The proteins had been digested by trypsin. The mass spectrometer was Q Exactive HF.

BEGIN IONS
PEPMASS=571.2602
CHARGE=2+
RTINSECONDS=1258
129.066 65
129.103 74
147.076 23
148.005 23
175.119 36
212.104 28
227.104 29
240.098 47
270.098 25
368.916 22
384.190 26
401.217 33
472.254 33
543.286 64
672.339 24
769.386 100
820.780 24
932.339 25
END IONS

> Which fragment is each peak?
175.119 y1 | 227.104 int(PE) | 240.098 b2-H2O | 384.190 y3-NH3 | 401.217 y3 | 472.254 y4 | 543.286 y5 | 672.339 y6 | 769.386 y7

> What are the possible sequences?
EQDPEAAPER
Reliability: very high, 99%

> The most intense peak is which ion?
The peak at m/z 769.386 is assigned to y7, which represents the last 7 residues (PEAAPER), charge 1+.

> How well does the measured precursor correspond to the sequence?
That is an error of +1.0 ppm, since the calculated m/z is 571.2596.

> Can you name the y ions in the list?
y1, y3, y4, y5, y6 and y7.